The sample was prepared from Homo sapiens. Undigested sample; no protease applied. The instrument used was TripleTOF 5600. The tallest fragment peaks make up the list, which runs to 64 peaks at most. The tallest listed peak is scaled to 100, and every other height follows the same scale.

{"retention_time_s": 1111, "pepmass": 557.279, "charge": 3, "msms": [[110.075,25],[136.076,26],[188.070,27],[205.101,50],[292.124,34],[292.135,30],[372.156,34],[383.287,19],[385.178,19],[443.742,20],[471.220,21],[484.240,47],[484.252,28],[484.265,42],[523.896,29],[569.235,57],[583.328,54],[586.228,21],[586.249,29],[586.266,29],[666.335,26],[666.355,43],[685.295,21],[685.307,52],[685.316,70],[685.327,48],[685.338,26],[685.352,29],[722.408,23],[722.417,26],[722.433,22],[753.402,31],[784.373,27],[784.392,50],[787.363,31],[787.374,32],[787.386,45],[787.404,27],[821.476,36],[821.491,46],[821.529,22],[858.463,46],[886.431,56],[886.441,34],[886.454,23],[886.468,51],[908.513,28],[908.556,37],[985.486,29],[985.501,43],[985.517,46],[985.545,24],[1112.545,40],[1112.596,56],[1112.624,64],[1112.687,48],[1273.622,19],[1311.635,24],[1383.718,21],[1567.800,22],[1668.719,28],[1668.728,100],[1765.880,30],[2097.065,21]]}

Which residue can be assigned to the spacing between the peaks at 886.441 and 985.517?
The interval measures 99.076 and matches valine (V), residue mass 99.068.

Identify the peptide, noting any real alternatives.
{"RTPEVTCVVVDVSHE": 0.99}

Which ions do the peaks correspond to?
372.156,y3
471.220,y4
484.252,b4
583.328,b5
586.249,y5
666.355,b6-18
685.316,y6
784.392,y7
787.374,b7
886.441,b8
985.517,b9

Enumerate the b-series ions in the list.
b4, b5, b7, b8 and b9.

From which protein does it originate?
Immunoglobulin gamma-1 heavy chain (P0DOX5), residues 257 to 271 (not unique: other genes encoding it, 3).